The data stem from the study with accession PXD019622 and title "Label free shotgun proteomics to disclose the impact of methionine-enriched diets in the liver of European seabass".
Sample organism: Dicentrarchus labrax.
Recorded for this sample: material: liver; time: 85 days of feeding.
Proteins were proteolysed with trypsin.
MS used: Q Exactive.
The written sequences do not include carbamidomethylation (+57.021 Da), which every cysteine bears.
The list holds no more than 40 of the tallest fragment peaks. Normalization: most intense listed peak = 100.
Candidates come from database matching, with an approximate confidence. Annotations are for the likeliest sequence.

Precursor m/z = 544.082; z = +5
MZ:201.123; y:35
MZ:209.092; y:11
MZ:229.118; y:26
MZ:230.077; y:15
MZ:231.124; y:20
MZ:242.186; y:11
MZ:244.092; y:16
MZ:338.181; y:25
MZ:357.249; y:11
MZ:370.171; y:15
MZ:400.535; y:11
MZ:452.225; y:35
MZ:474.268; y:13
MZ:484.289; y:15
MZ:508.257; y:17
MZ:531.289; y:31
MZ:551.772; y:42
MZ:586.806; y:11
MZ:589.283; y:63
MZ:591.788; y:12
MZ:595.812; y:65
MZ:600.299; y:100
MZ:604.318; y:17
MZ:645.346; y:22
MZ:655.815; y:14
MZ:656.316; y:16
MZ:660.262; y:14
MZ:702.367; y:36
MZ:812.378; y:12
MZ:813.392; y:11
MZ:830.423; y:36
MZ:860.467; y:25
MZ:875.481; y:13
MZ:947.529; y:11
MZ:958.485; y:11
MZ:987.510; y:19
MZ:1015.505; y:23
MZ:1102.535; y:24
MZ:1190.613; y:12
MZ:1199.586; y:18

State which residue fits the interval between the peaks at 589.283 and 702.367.
The difference is 113.084, which corresponds to leucine or isoleucine (L/I), residue mass 113.084.

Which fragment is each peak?
201.123: internal VT
229.118: internal EV
230.077: internal DN
242.186: b2
244.092: internal NE
338.181: y2
370.171: internal PSGQ
400.535: y10+++
452.225: y3
474.268: b9++
508.257: y8++
531.289: b10++
551.772: y9++
586.806: b11-H2O++
589.283: y4
591.788: y10-NH3++
595.812: b11++
600.299: y10++
645.346: b12++
655.815: y11-H2O++
656.316: y11-H2O++ iso1
702.367: y5
813.392: y6-NH3
830.423: y6
947.529: b9
958.485: y7
1015.505: y8
1102.535: y9
1190.613: b11
1199.586: y10

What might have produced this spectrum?
* LKHPGVTVDNEVVEPSGQQLHNYR: 0.99

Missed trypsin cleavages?
Cleavage was missed after K2, for a total of 1.

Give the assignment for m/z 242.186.
You are looking at b2 at m/z 242.186, which corresponds to the first 2 residues (LK), charge 1+.